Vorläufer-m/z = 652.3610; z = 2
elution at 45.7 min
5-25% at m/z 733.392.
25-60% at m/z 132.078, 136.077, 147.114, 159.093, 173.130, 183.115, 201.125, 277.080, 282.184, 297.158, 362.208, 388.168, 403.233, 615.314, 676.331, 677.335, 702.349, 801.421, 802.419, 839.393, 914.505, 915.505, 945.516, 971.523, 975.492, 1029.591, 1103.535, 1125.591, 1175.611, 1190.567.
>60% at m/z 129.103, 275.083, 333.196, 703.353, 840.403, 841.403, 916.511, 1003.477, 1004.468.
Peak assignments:
y1-H2O	129.103
y1	147.114
imm(W)	159.093
y2	333.196
y6	733.392
b9	971.523
y8	975.492
y10	1175.611
Interpretation: KSLNQSLAEWK (fairly confident)
Mods: none
Molecular formula: C58H94N16O18
Precursor mass error: +10.9 ppm
Share of listed intensity explained: 18%
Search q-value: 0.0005

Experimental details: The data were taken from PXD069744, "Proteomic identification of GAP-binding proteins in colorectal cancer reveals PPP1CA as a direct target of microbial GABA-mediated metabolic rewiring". Biological source: Homo sapiens. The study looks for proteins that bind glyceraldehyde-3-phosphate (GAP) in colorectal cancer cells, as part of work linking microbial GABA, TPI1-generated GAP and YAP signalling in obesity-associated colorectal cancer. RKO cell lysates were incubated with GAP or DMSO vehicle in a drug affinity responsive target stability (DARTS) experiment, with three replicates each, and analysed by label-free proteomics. The digestion used trypsin. Setup: Orbitrap Fusion Lumos, HCD.